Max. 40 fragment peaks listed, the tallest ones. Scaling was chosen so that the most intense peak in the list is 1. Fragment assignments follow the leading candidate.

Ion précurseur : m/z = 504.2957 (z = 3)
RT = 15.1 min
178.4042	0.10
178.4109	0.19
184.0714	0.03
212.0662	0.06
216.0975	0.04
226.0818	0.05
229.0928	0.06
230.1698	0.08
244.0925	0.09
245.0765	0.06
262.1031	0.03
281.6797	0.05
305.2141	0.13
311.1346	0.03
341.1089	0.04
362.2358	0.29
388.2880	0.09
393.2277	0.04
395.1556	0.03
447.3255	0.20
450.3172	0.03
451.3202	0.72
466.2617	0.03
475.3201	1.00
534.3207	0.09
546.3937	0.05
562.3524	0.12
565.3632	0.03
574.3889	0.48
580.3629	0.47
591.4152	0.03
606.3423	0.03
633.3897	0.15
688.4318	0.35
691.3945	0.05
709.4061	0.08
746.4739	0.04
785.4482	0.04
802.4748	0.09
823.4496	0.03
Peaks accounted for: y1 451.3202; y2 580.3629; y3 709.4061; y4 823.4496; b1 362.2358; b2 475.3201; b3 574.3889; b4 688.4318; b5 802.4748; y2-H2O 562.3524; y2-H2O^2+ 281.6797; y3-H2O 691.3945; b5-NH3 785.4482; a2 447.3255; a3 546.3937; internal NE-CO 216.0975; internal NE-H2O 226.0818; internal NN 229.0928; internal NE 244.0925; cleaved tag 305.2141
Top candidate: [TMTpro]-GIVNNEEK[TMTpro] [very strong]
Modifications: a TMTpro tag on the N-terminus and a TMTpro tag on K8
Error: +0.3 ppm
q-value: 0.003
Protein: Discoidin, CUB and LCCL domain-containing protein 1 (DCBLD1, Q8N8Z6)
Protein's organism: Homo sapiens
Neutral mass: 1509.865 Da
Stretches of unproven order: none

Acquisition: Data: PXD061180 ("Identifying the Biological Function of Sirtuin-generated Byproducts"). Sample source (organism): Homo sapiens. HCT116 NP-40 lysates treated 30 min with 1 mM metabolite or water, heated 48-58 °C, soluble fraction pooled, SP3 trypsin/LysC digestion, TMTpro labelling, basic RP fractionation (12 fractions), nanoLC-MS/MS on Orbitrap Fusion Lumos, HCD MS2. Digest: trypsin. For these measurements the instrument was Orbitrap Fusion Lumos and fragmentation was done by HCD.